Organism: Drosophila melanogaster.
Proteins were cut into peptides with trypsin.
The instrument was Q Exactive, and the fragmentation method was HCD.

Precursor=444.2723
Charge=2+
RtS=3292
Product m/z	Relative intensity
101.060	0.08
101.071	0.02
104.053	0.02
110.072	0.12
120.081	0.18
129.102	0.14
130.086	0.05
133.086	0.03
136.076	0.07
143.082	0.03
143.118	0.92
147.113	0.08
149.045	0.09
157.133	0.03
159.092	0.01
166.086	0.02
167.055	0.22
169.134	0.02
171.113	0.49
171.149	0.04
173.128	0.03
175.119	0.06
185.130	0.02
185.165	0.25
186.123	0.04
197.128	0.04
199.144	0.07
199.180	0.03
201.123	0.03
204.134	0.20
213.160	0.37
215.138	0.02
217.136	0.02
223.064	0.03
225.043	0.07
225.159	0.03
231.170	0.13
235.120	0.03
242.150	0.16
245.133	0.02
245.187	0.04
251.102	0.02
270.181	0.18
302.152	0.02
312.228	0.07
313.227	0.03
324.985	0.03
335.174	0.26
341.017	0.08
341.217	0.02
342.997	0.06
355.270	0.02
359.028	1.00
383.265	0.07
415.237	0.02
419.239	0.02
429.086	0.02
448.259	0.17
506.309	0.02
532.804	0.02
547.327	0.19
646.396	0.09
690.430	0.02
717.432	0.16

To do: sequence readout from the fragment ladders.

The precursor, m/z 444.2723 with charge state 2+, has neutral mass 886.530 Da.

Reading from the C-terminal end, the y series starts at water plus a proton (19.018):
y1 147.113: +128.095 = K
y2 204.134: +57.021 = G
y3 335.174: +131.040 = M
y4 448.259: +113.085 = L/I
y5 547.327: +99.068 = V
y6 646.396: +99.069 = V
y7 717.432: +71.036 = A
Remaining mass between the last y ion and MH+: 170.11 = a gap that may be A + V, or G + L/I (this step gives no order)

The b ladder begins at 1.007 (a proton) and is read from the N-terminus:
b2 171.113: +170.106 = a gap that may be A + V, or G + L/I (this step gives no order)
b3 242.150: +71.037 = A
b4 341.217: +99.067 = V

So far the sequence reads {170.106}AVVLMGK, with masses in place of the unread parts. Leu and Ile weigh the same, so both are written L.

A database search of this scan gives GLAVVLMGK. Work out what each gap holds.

Gap 170.106 -> GL (170.106)
Peptide mass: 886.531 Da (calculated).

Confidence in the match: very strong, 99%
Fragment ions:
- a2+, 143.118
- b2+, 171.113
- internal VL, 213.160
- y3+, 335.174
- internal VL-CO, 185.165
- y2+, 204.134
- y5+, 547.327
- internal AVV, 270.181
- y4+, 448.259
- b3+, 242.150
- y7+, 717.432
- y1-H2O+, 129.102
- y6+, 646.396
- y1+, 147.113
- internal VV, 199.144
- internal LAVV, 383.265
- internal VVL, 312.228
- y1-NH3+, 130.086
- internal VV-CO, 171.149
- y2-H2O+, 186.123
- internal LA-CO, 157.133
- b4+, 341.217
- internal LM-CO, 217.136
- Imm-M, 104.053
- internal LM, 245.133
- internal LA, 185.130
- internal LMG, 302.152